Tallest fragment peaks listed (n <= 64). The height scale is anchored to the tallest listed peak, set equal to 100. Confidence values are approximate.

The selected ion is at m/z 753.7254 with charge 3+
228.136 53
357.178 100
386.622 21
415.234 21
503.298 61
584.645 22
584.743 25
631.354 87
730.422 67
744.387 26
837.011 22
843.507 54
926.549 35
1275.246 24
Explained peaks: 503.298 -> y4, 631.354 -> y5 +Q, 730.422 -> y6 +V, 843.507 -> y7 +I, 228.136 -> b2 +IN, 357.178 -> b3 +E, 415.234 -> y3-NH3, 926.549 -> y8-CH4SO
Sequence: INELPTEETEIM[+15.9949]IVQAK[+72.0211]GR (confidence 0.40)

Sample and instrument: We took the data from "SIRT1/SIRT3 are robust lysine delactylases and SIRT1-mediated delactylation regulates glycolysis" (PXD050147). Taxon: Homo sapiens. Experimental condition: strain: HepG2; material: cells; health: hepatoblastoma; genotype: wild type; extract: lysine lactylation peptide enrichment (pan anti-Kla). enzyme=trypsin. Mass spectrometer Q Exactive HF, fragmentation HCD.